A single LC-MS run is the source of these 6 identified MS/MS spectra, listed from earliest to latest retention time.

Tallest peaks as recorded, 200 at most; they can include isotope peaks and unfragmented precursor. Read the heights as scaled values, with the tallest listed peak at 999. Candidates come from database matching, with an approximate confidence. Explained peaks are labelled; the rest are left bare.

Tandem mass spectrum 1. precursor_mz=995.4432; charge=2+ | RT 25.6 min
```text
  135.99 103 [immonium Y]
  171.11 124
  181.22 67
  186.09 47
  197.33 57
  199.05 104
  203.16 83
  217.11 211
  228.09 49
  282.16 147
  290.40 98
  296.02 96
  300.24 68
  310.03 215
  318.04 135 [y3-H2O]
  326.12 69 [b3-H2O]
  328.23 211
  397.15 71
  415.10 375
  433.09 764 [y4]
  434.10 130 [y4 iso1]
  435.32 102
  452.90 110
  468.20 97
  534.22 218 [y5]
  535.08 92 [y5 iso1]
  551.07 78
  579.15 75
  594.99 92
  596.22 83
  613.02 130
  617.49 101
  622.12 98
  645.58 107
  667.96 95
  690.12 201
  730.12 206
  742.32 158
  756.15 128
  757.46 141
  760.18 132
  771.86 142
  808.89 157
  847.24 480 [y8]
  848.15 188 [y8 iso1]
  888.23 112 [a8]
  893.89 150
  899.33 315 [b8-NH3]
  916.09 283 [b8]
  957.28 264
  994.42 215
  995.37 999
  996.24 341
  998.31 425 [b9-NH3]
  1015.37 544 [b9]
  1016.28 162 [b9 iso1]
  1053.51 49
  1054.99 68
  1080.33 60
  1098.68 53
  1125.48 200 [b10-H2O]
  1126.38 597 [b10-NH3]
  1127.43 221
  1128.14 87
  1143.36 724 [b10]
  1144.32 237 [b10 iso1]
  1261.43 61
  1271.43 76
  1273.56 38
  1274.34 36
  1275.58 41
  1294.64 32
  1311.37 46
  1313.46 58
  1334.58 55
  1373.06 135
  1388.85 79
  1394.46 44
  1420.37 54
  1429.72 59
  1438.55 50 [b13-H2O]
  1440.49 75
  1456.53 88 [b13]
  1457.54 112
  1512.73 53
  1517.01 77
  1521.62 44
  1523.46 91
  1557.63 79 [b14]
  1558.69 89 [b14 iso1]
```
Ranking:
- QNTHNYSAVQPSETPTES	0.90
Mods: none
Cleavages seen: 5 of 17
From protein: FERM domain-containing protein 8 (frmd8, Q7ZWP1)
Protein's organism: Xenopus laevis
Order not shown by the fragments: Q1-A8, P11-E13, P15-S18

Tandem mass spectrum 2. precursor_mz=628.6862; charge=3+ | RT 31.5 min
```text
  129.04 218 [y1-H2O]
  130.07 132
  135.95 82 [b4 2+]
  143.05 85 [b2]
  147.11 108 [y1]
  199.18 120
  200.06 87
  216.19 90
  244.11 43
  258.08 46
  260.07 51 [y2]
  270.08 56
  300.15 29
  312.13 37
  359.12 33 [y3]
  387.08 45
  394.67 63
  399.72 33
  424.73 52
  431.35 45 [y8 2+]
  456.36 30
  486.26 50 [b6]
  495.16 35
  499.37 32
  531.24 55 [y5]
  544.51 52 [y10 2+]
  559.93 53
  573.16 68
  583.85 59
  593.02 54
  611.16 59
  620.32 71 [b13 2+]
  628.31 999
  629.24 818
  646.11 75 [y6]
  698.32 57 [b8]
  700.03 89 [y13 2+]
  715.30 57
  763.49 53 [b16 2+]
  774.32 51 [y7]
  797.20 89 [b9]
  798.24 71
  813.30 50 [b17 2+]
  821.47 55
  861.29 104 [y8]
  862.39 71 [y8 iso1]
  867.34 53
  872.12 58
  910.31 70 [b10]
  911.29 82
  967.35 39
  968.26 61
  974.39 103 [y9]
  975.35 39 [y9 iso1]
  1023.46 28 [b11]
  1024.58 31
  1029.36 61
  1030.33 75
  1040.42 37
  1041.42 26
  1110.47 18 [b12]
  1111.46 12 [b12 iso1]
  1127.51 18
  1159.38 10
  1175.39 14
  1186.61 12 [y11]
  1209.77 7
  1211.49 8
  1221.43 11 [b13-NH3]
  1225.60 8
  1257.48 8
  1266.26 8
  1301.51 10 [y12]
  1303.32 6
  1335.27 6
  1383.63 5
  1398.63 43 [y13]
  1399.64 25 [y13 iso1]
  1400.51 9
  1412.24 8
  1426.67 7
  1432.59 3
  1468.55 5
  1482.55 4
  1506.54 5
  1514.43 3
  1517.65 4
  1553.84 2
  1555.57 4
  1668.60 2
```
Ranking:
- AAGASKPDVIISKDGDVIK	0.99
Mods: none
Cleavages seen: 14 of 18
From protein: Fatty acid binding protein 4, adipocyte L homeolog (fabp4.L, Q5FWM7)
Protein's organism: Xenopus laevis
Order not shown by the fragments: G3-A4, S5-K6, G15-D16

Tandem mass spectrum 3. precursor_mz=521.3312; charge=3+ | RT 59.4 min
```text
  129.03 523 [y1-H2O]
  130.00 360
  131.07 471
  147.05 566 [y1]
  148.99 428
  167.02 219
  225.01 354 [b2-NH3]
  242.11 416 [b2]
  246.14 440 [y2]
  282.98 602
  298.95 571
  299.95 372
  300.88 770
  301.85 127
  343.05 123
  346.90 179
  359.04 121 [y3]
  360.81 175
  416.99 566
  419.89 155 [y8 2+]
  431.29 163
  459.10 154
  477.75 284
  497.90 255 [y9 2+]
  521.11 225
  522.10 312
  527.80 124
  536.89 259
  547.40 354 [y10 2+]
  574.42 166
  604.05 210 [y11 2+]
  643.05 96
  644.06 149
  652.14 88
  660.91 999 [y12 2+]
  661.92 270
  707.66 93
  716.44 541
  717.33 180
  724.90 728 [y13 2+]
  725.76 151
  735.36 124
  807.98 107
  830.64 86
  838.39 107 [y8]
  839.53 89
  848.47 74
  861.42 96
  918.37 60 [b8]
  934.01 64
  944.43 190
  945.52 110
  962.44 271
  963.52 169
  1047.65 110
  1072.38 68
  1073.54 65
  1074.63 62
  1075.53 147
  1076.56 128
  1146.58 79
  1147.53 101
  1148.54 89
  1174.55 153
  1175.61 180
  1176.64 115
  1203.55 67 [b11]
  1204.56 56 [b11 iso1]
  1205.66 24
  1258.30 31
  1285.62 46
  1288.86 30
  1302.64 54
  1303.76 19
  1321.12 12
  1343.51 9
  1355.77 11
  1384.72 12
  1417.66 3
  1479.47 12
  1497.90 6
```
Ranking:
- IQNLVRPPLATIVK	0.99
Mods: none
Cleavages seen: 10 of 13
Order not shown by the fragments: L9-T11

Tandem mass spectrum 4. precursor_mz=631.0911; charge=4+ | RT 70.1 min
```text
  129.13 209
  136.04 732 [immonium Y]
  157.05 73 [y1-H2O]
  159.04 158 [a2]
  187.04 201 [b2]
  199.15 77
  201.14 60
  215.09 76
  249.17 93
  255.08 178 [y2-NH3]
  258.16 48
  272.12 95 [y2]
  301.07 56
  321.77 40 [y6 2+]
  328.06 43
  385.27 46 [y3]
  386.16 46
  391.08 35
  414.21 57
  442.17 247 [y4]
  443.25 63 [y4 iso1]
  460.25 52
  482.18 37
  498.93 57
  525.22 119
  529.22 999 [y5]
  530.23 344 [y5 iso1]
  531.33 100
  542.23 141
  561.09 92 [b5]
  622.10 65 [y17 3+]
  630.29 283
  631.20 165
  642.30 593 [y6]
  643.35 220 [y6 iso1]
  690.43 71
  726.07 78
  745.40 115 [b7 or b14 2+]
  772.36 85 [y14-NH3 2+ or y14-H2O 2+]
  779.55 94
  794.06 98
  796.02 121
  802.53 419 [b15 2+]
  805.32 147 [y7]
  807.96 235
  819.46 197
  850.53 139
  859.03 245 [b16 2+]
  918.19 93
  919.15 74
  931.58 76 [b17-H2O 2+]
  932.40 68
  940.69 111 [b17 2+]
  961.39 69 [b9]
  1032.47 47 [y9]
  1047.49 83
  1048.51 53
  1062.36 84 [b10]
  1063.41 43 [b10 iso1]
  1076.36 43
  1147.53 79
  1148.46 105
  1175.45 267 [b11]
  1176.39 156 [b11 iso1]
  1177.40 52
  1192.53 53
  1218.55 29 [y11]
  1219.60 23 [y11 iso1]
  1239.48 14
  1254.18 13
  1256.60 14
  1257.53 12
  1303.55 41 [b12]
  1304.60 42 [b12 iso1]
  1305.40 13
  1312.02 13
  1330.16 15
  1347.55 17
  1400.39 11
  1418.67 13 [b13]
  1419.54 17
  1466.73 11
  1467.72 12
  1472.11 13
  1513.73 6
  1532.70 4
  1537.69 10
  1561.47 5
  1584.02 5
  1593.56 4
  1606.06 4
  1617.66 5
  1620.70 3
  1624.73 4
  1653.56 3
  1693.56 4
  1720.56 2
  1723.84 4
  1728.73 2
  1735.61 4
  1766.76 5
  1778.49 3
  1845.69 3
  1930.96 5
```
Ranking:
- VSFARPSSETIKDANLYISGLPR	0.99
Mods: none
Cleavages seen: 16 of 22
Order not shown by the fragments: V1-S2, F3-R5, S7-E9, P22-R23

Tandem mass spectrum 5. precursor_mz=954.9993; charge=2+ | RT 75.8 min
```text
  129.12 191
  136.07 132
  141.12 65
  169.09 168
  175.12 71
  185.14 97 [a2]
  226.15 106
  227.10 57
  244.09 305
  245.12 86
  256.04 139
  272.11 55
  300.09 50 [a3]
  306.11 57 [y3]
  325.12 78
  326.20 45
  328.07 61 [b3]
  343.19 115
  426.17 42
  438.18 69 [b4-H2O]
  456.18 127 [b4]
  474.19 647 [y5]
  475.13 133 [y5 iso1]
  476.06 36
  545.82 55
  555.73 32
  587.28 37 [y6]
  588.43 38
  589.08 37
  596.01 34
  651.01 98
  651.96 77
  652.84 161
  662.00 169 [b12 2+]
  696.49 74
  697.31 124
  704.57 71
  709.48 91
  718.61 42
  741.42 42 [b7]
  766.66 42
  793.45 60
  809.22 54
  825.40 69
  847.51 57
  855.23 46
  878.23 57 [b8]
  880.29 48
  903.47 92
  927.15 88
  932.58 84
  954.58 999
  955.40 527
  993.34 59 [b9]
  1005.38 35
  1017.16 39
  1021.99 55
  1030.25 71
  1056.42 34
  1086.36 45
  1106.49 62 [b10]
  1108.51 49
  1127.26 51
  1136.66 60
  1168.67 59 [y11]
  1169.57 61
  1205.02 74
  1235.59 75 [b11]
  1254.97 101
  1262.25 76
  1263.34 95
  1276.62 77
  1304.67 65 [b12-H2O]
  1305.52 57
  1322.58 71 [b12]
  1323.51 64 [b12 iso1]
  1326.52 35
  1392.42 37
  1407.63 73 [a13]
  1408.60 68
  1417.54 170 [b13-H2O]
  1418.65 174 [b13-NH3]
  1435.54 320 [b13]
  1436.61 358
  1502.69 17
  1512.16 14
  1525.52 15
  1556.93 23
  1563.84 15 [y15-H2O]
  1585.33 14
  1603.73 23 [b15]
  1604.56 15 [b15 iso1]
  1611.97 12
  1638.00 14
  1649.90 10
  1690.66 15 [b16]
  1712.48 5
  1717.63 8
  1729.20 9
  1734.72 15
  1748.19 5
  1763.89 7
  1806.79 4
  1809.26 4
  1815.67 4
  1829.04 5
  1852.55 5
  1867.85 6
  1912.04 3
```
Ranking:
- VIDKDGIHDLESIPASSL	0.99
Mods: none
Cleavages seen: 11 of 17
From protein: Proteasome subunit beta (psmb2.L, Q6GQ40)
Protein's organism: Xenopus laevis
Order not shown by the fragments: V1-D3, D5-I7, P14-A15, S17-L18

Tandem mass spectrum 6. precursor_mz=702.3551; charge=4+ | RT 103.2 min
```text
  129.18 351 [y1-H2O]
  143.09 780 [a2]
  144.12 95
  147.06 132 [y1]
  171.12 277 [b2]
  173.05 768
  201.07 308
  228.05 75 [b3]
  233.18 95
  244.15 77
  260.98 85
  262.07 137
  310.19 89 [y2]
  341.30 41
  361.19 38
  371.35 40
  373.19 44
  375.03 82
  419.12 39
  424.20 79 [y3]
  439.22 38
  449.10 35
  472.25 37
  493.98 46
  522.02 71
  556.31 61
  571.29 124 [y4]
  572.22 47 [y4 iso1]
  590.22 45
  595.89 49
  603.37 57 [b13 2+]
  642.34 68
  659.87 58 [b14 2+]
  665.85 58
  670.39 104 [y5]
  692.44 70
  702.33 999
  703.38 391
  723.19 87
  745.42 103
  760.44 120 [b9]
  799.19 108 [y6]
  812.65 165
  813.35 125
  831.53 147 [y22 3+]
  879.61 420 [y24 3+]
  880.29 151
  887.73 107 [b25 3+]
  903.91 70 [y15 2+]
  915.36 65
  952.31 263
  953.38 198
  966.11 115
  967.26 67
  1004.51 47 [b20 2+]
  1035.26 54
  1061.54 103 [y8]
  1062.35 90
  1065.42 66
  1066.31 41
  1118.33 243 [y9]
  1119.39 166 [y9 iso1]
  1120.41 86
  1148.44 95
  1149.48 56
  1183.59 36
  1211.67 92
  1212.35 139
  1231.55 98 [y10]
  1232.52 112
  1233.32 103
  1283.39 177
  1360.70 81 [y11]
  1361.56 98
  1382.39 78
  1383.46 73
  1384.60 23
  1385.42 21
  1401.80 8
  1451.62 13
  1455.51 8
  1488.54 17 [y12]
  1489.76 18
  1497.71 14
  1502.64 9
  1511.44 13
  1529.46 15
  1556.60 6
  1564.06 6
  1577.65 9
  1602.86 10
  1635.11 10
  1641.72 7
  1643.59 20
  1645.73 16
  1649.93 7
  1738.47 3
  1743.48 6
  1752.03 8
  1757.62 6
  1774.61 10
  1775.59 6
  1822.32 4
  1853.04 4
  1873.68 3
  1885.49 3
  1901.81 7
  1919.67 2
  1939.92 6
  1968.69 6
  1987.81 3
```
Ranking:
- AVGSAGSDDKLGFLKEIGFDEVFNYK	0.99
Mods: none
Cleavages seen: 17 of 25
Order not shown by the fragments: A1-V2, A5-D9, K10-L11, G12-F13, F19-D20

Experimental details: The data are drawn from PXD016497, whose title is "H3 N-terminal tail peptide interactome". Derived from Xenopus laevis. Sample conditions: material: egg extract; extract: biotinylated H3.3 N-terminal tail peptide pull-down, streptavidin beads. Enzymatic digestion was performed using trypsin. Acquisition details: instrument Orbitrap Fusion, fragmentation HCD. Fragment tolerance: 0.5 m/z.